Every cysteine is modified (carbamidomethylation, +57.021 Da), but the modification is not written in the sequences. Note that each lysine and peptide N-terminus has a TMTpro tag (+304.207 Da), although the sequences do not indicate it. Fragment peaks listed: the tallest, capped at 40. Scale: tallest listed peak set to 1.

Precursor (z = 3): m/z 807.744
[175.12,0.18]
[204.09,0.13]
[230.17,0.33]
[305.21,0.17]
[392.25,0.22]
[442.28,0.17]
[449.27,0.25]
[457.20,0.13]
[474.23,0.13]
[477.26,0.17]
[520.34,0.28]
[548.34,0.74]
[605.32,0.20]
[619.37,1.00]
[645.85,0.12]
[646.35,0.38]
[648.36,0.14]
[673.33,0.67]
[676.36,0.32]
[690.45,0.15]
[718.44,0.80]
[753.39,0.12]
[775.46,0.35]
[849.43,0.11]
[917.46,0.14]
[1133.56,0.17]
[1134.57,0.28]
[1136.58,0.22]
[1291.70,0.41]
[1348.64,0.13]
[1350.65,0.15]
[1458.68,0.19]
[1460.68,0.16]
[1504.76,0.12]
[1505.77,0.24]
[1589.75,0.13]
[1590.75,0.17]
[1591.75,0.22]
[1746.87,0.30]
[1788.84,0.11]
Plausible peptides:
#1 GDAGAP(+15.99)GAP(+15.99)GGKGDAGAP(+15.99)GER | 0.40
#2 none of these | 0.60
Matched peaks:
175.12 → y1
474.23 → y4
673.33 → y7
1504.76 → y13
477.26 → b2
605.32 → b4
676.36 → b5
917.46 → b8
457.20 → y4-NH3
449.27 → a2
648.36 → a5
305.21 → intact tag

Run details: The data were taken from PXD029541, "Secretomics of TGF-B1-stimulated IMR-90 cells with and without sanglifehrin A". Species sampled: Homo sapiens. Experimental condition: strain: IMR-90; material: lung fibroblast culture supernatant (secretome); method: TMT multiplexed, Orbitrap Fusion Lumos; extract: tryptic peptides. Enzyme used for proteolysis: trypsin.